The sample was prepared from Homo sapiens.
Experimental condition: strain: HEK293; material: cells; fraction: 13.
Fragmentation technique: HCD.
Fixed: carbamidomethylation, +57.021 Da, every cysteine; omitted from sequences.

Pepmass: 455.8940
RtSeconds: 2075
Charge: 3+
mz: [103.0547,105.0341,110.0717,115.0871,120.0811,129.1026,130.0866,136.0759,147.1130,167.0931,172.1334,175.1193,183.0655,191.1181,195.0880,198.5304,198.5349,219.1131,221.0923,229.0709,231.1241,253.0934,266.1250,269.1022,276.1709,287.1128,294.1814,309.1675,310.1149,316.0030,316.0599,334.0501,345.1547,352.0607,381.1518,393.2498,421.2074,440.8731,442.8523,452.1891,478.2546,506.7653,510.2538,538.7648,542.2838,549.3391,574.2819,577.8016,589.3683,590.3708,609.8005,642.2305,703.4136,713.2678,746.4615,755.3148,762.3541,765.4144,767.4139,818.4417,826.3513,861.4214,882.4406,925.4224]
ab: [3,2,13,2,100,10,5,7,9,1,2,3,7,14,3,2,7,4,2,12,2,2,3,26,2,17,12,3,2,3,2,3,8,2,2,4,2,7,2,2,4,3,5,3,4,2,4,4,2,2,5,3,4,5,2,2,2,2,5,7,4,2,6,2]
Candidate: FAAGHDGGM(+15.99)IVFK
How sure: secure, 99%
PTMs: oxidation on M9
Elemental formula: C62H92N16O17S
Calculated monoisotopic mass: 1364.6547 Da
Precursor mass error: +4.0 ppm
Source protein: Coatomer subunit alpha (COPA, P53621)
Residues: 306-318
Protein's organism: Homo sapiens
Precursor neutral mass: 1364.660 Da
Annotation: y1 (147.1130) | y2 (294.1814) | y3 (393.2498) | y7 (767.4139) | y8 (882.4406) | y9^2 (510.2538) | y10^2 (538.7648) | y11^2 (574.2819) | y12^2 (609.8005) | b2 (219.1131) | y1-H2O (129.1026) | y1-NH3 (130.0866) | y2-H2O (276.1709) | y5-CH4SO (589.3683) | y7-CH4SO (703.4136) | y8-CH4SO (818.4417) | y9-CH4SO^2 (478.2546) | y10-CH4SO^2 (506.7653) | y11-CH4SO^2 (542.2838) | y12-CH4SO^2 (577.8016) | a2 (191.1181) | int GH-CO (167.0931) | int GH (195.0880) | int HD (253.0934) | int AGH (266.1250) | int GHD (310.1149) | int AGHD (381.1518) | imm(H) (110.0717) | imm(F) (120.0811)